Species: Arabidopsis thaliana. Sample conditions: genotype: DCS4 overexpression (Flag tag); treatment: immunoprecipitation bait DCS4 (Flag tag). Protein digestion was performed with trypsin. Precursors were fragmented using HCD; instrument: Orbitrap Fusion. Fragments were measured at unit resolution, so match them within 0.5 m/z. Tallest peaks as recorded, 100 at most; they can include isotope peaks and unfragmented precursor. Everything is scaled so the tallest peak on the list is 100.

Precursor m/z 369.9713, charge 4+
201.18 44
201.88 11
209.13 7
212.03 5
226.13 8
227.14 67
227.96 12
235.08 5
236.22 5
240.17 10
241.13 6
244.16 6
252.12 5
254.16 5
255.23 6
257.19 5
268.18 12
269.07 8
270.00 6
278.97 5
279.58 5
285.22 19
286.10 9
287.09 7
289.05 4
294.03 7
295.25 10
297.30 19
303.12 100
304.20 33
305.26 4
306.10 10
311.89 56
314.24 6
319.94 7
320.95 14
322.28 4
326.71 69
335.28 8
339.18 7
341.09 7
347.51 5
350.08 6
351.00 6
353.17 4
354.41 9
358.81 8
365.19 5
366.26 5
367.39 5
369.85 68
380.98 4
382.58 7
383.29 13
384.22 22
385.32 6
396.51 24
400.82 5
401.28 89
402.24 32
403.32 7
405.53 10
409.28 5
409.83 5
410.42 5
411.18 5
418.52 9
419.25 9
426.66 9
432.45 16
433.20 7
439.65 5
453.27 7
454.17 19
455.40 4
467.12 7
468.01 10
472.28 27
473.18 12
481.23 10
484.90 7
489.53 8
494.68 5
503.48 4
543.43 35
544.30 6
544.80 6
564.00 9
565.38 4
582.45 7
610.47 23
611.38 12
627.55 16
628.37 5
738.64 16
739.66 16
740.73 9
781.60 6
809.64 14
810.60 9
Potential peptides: {"RKPVEKPVAAPER": "99%"}
Molecular formula: C65H113N21O18
Precursor mass error: -0.8 ppm
Matched intensity: 31%
Bond coverage: 8 of 12
Residues whose order the peaks leave open: R1-K2, P3-V4, P11-R13
Fragment annotation: 401.28 (y3+) | 201.18 (y3++) | 543.43 (y5+) | 402.24 (y3+ isotope) | 472.28 (y4+) | 610.47 (b5+) | 384.22 (y3-NH3+) | 285.22 (b2+) | 739.66 (y7+) | 738.64 (b6+) | 383.29 (y3-H2O+) | 268.18 (b2-NH3+) | 611.38 (b5+ isotope) | 473.18 (y4+ isotope) | 481.23 (b4+) | 468.01 (b8++) | 418.52 (b7++) | 354.41 (a3+) | 740.73 (y7+ isotope) | 385.32 (y3-NH3+ isotope) | 544.30 (y5+ isotope)